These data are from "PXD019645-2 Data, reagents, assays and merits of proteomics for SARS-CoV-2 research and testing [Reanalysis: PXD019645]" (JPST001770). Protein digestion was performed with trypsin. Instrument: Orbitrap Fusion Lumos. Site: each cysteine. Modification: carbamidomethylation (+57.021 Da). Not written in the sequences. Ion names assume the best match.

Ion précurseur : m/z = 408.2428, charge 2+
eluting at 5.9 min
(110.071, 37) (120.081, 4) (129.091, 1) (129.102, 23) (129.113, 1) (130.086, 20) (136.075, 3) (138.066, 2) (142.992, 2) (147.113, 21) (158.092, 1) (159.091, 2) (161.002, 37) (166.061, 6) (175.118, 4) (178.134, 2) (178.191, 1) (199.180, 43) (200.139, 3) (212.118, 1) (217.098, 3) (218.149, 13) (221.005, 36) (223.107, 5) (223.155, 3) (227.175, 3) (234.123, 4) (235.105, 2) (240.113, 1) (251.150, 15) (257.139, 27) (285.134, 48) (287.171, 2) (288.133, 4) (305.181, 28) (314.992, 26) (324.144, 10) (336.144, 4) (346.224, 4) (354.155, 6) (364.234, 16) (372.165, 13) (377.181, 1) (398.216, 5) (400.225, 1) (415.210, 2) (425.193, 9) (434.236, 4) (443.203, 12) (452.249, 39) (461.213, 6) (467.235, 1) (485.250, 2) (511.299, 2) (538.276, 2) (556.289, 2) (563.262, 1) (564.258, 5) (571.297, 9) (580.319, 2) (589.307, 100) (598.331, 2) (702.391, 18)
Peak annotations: 147.113 y1, 218.149 y2, 305.181 y3, 452.249 y4, 589.307 y5, 702.391 y6, 227.175 b2, 364.234 b3, 511.299 b4, 598.331 b5, 129.102 y1-H2O, 130.086 y1-NH3, 200.139 y2-H2O, 287.171 y3-H2O, 434.236 y4-H2O, 571.297 y5-H2O, 346.224 b3-H2O, 580.319 b5-H2O, 199.180 a2, 217.098 internal-FS-H2O, 223.155 internal-IH-CO, 235.105 internal-FS, 251.150 internal-IH, 257.139 internal-HF-CO, 285.134 internal-HF, 354.155 internal-HFS-H2O, 372.165 internal-HFS, 398.216 internal-IHF, 443.203 internal-HFSA, 485.250 internal-IHFS, 110.071 imm(H), 120.081 imm(F)
Sequences that fit:
1. LIHFSAK - near certain
Mods: none | Elemental formula: C39H62N10O9 | Calculated monoisotopic mass: 814.4701 Da | Precursor mass error: +1.1 ppm | Backbone bonds with an ion: 6 of 6 | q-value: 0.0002 | Observed mass: 814.471 Da